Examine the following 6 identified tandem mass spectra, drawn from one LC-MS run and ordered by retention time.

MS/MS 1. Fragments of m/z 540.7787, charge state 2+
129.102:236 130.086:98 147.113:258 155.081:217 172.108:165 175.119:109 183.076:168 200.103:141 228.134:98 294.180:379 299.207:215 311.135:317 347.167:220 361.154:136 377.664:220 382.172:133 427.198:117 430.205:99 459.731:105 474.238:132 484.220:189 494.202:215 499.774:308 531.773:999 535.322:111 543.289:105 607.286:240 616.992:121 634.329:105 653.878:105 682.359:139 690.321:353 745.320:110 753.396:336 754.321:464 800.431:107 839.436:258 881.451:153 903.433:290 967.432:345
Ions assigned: y1 147.113 | y2 294.180 | y4 535.322 | y5 682.359 | y6 753.396 | y7 881.451 | b2 200.103 | y1-H2O 129.102 | y1-NH3 130.086 | b2-NH3 183.076 | b3-NH3 311.135 | b4-NH3 382.172 | a2 172.108 | precursor-H2O 2+ 531.773
Peptide candidates:
1. QAQAM[+15.9949]QIFK (near certain, 99%)
PTMs: oxidation on M5 | Chemical formula: C47H77N13O14S | Monoisotopic mass: 1079.5434 Da | Measured neutral mass: 1079.543 Da
Probable second peptide in the scan: IGGVM[+15.9949]IM[+15.9949]GDR/2 at m/z 540.76, with y1 175.119 | b3 228.134 | y3 347.167 | b5 474.238 | y4 494.202 | y5 607.286 | y6 754.321 | y9 967.432

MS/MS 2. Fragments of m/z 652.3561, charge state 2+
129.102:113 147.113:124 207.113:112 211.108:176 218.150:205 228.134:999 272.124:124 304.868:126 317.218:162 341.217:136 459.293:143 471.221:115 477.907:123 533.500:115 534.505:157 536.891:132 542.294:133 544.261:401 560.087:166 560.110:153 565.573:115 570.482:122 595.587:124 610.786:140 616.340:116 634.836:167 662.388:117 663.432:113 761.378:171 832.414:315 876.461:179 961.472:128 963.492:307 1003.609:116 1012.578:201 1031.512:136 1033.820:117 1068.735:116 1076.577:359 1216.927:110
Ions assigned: y1 147.113 | y2 218.150 | y3 317.218 | y5 459.293 | y9 876.461 | y10 963.492 | y11 1076.577 | b2 228.134 | b3 341.217 | b5 542.294 | y1-H2O 129.102 | y11-CH4SO 1012.578 | b2-NH3 211.108
Peptide candidates:
1. VQLSNGM[+15.9949]VAAVAK (near certain, 99%)
PTMs: oxidation on M7 | Chemical formula: C55H98N16O18S | Monoisotopic mass: 1302.6966 Da | Measured neutral mass: 1302.698 Da

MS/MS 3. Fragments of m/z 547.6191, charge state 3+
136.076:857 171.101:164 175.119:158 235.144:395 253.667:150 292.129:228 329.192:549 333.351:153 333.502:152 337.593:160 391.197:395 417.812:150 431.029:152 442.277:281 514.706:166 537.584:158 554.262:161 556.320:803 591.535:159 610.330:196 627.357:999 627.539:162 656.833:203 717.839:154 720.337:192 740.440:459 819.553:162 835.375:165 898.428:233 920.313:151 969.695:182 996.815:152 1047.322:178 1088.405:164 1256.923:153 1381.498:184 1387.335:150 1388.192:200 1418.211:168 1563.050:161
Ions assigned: y1 175.119 | y3 329.192 | y4 442.277 | y5 556.320 | y6 627.357 | y7 740.440 | b3 391.197 | b4 554.262 | y6-NH3 610.330 | b6-H2O 720.337 | a2 235.144 | int. YQ 292.129 | Imm-Y 136.076
Peptide candidates:
1. VYQYPSYLANLGPR (near certain, 99%)
PTMs: none | Chemical formula: C77H113N19O21 | Monoisotopic mass: 1639.8358 Da | Measured neutral mass: 1639.835 Da

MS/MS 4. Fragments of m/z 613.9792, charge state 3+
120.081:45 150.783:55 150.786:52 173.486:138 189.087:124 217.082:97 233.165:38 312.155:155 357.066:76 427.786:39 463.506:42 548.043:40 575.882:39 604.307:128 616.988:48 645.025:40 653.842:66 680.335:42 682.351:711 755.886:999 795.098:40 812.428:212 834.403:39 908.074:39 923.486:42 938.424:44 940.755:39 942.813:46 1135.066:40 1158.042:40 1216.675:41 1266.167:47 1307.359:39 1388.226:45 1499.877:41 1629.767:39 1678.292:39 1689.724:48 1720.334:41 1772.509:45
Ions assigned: y6 680.335 | y8 938.424 | y10 2+ 604.307 | y11 2+ 653.842 | y12 2+ 682.351 | y13 2+ 755.886 | y14 2+ 812.428 | b2 217.082 | b3-H2O 312.155 | a2 189.087 | Imm-F 120.081
Peptide candidates:
1. DTIFGVLREEEAAFSR (very likely, 90%)
PTMs: none | Chemical formula: C81H126N22O27 | Monoisotopic mass: 1838.9163 Da | Measured neutral mass: 1838.916 Da

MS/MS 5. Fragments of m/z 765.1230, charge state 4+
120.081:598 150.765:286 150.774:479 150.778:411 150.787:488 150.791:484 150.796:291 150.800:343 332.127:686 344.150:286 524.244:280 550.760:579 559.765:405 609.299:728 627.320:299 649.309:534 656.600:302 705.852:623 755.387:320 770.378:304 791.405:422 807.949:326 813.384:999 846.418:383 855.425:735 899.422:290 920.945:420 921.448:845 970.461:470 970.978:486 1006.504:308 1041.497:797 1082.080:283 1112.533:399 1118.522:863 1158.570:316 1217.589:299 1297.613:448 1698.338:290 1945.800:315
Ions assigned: y7 770.378 | y8 899.422 | y9 970.461 | y10 1041.497 | y11 1112.533 | y13 1297.613 | y13 2+ 649.309 | y14 2+ 705.852 | y15 2+ 755.387 | y17 2+ 855.425 | y18 2+ 920.945 | b6 627.320 | b8 813.384 | b10 2+ 524.244 | b11 1118.522 | b11 2+ 559.765 | b12 1217.589 | b12 2+ 609.299 | y17-H2O 2+ 846.418 | b11-H2O 2+ 550.760 | int. MEA 332.127 | Imm-F 120.081 | y18 2+ 13C 921.448
Peptide candidates:
1. RQGLGDADFSAVMEAVLGQAAAEATEAHNK (very likely, 90%)
PTMs: none | Chemical formula: C128H205N39O46S | Monoisotopic mass: 3056.4622 Da | Measured neutral mass: 3056.463 Da

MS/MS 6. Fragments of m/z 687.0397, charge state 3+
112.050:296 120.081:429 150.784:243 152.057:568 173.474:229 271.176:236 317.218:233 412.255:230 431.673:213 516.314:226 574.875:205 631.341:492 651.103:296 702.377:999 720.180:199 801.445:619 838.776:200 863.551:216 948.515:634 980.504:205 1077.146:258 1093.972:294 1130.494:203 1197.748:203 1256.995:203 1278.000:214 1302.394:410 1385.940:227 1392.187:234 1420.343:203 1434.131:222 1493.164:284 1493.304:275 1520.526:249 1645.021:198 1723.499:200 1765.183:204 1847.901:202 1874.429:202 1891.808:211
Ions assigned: y3 317.218 | y6 516.314 | y7 631.341 | y8 702.377 | y9 801.445 | y10 948.515 | b5 412.255 | b10-H2O 980.504 | Imm-F 120.081
Peptide candidates:
1. GGALLEELQSLFVADGAAGLK (very likely, 90%)
PTMs: none | Chemical formula: C92H151N23O30 | Monoisotopic mass: 2058.0997 Da | Measured neutral mass: 2058.097 Da

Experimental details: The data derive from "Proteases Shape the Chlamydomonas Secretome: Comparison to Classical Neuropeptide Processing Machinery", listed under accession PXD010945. The sample derives from Chlamydomonas reinhardtii. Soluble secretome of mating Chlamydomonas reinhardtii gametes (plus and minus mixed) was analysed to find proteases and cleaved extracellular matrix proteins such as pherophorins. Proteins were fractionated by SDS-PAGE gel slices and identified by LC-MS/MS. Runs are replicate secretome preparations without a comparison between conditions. Recorded for this sample: material: soluble secretome of mating gametes; extract: SDS-PAGE gel slice, tryptic digest. The digesting enzyme was trypsin. Instrument of acquisition: Orbitrap Fusion.